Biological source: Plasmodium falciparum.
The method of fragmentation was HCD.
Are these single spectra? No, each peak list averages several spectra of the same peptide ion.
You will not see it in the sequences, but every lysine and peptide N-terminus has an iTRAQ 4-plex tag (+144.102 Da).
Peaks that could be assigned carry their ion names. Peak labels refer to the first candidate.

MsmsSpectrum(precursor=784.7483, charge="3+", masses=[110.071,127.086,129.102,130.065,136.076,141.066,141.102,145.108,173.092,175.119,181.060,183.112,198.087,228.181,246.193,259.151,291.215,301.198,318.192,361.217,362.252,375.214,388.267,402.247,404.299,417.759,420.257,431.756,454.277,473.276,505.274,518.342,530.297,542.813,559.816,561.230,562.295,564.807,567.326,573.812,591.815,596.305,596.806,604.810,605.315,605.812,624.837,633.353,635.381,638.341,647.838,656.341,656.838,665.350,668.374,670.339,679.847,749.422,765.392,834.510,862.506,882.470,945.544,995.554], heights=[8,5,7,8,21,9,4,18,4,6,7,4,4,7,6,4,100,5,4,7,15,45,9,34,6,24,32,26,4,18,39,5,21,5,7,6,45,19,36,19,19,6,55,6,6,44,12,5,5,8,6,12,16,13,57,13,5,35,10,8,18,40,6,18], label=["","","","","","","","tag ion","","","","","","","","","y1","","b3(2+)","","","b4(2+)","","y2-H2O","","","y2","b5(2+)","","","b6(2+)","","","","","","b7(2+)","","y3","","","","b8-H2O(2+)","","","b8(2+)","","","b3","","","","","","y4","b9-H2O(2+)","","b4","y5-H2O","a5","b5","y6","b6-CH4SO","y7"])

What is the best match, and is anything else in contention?
KSMNIM[Oxidation]NSFLVDTFEK
Match confidence: 0.99
Alternative assignments: none close

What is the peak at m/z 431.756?
The ion b5(2+) accounts for m/z 431.756: the first 5 residues (KSMNI), charge 2+.

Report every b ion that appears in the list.
b3, b4, b5, b6, b7 and b8.